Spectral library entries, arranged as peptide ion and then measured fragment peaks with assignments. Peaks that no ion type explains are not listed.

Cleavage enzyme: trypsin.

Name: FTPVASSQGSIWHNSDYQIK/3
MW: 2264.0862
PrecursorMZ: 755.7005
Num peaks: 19
110.071 8 imm(H)
120.081 17 imm(F)
129.102 100 y1-H2O
136.075 16 imm(Y)
159.091 9 imm(W)
221.129 13 a2
260.197 6 y2
551.321 7 y4
867.418 14 y7
1004.483 16 y8
1190.563 16 y9
1447.696 5 y12
1558.738 6 y13-NH3
1662.792 11 y14
1749.823 18 y15
1802.840 11 y16-H2O
1820.859 49 y16
1919.926 17 y17
2016.976 17 y18
Probability: 0.99

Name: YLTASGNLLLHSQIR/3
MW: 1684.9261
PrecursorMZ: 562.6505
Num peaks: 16
110.071 13 imm(H)
136.075 100 imm(Y)
249.158 58 a2
277.154 16 b2
320.681 4 y5^2
372.187 6 internal-SGNL
503.294 21 y4
640.352 46 y5
646.362 7 y12-NH3^2
753.437 51 y6
866.525 37 y7
979.606 11 y8
1150.672 16 y10
1237.705 38 y11
1391.766 11 y13-H2O
1409.786 34 y13
Probability: 0.99

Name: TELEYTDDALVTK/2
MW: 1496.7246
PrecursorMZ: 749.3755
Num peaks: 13
129.102 100 y1-H2O
136.074 10 imm(Y)
203.103 23 a2
231.098 38 b2
248.161 7 y2
347.230 5 y3
403.144 3 internal-TDDA
473.228 4 b4
761.404 7 y7
862.451 20 y8
1025.516 28 y9
1154.558 17 y10
1267.639 13 y11
Probability: 0.90

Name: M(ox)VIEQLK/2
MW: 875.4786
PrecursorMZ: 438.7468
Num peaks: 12
147.111 59 y1
219.116 100 a2
247.112 15 b2
260.197 22 y2
360.196 10 b3
371.194 30 internal-IEQ
388.259 13 y3
499.288 25 y4-H2O
517.294 49 y4
553.302 11 b5-CH4SO
630.383 89 y5
729.450 21 y6
Probability: 0.99